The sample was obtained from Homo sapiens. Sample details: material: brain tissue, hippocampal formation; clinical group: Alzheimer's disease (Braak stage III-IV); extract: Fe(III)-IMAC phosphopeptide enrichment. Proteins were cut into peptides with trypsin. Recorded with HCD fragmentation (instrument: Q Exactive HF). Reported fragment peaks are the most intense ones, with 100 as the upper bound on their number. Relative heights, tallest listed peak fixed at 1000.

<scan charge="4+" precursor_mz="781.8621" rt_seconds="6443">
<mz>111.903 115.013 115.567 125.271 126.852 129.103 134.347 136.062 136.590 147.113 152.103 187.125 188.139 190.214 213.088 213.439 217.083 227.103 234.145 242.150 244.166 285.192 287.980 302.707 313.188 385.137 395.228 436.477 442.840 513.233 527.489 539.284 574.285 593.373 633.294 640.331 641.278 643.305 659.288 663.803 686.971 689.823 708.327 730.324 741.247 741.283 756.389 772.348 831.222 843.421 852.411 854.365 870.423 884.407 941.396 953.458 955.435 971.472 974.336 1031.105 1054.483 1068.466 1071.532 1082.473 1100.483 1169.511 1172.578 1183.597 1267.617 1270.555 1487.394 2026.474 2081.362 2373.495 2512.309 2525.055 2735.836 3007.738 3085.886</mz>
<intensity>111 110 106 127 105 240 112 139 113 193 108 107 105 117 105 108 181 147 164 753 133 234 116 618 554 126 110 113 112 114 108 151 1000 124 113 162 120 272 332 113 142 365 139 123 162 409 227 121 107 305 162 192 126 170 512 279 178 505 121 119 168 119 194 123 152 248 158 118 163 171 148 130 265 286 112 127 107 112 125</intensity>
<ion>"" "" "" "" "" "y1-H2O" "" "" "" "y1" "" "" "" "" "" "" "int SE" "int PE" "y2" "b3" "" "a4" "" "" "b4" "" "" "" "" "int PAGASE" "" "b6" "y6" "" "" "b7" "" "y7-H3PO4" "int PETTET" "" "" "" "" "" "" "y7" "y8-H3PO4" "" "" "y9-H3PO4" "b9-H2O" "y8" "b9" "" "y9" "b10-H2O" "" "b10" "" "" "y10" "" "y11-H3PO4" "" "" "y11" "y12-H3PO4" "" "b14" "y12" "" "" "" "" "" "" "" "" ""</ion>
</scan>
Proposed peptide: AGLAPETTETPAGASETAQATDLSLS(ph)PGGESK
Probability: 99%
PTMs: phosphorylation on S26; Mass error: +1.9 ppm; Bond coverage: 16 of 31; Species: Homo sapiens; Neutral mass: 3123.419 Da